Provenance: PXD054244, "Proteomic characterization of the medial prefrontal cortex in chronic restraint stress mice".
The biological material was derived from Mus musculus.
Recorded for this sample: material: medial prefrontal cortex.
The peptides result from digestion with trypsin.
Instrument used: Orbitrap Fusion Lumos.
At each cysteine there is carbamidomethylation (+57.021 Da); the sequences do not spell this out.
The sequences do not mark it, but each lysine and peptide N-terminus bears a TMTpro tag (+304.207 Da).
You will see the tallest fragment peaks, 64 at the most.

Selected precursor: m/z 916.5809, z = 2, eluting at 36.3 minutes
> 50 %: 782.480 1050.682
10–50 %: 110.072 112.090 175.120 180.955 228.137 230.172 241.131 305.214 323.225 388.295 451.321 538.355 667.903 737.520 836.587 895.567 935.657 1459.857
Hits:
  KVVDPFSK [firm, 99%]
Chemical formula: C67[13C]21H145N13[15N]6O21 | Calculated mass: 1831.1389 Da | Intensity explained: 64% | Bond coverage: 6 of 7 | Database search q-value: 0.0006 | Measured neutral mass: 1831.147 Da | Order not fixed by the main ion series: P5-F6
Annotation: 305.214 is tag ion; 451.321 is y1+; 538.355 is y2+; 737.520 is b1+; 782.480 is y4+; 836.587 is b2+; 935.657 is b3+; 1050.682 is b4+